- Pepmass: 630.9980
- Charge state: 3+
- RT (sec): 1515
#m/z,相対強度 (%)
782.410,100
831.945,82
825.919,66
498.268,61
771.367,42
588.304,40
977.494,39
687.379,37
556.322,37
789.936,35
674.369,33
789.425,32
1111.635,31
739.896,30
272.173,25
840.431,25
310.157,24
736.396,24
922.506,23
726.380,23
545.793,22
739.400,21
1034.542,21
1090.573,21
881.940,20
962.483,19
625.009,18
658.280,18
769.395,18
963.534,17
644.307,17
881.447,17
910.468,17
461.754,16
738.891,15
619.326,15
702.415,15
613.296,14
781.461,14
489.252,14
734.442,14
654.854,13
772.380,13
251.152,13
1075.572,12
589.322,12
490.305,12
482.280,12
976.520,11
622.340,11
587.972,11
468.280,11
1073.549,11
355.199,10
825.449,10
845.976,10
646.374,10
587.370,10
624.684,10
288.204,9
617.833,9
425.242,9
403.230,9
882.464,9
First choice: EVVSELDRYIVGQNAAK (probable, 90%)
Error: -6.6 ppm | Share of listed intensity explained: 28% | Backbone bonds with an ion: 10 of 16 | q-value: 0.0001 | Protein match: ATP-dependent protease ATPase subunit HslU (hslU, Q1D801) | Taxon: Myxococcus xanthus | Measured neutral mass: 1889.972 Da
Assigned peaks:
403.230  y4
588.304  y6
617.833  y11++
625.009  prec-H2O+++
674.369  y12++
687.379  y7
738.891  y13++
772.380  b7
782.410  y14++
831.945  y15++
910.468  b8-H2O
963.534  y9
Probably mixed in: IHYEDIPTPVLDPEPR (3+), giving b2 251.152, y2 272.173, y4 498.268, y5 613.296, b5 658.280, y6 726.380, b6 771.367, y7 825.449

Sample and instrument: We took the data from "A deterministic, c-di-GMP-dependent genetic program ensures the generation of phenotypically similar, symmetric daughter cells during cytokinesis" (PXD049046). Source species: Myxococcus xanthus. Recorded for this sample: material: cells; treatment: biotin 100 µM and cephalexin 35 µg/ml; time: 4 h; medium: 1% CTT liquid medium; extract: streptavidin enrichment of biotinylated proteins, on-bead tryptic digest. The digest was prepared with trypsin. The measurements used Orbitrap Exploris 480 as the mass spectrometer and HCD for fragmentation.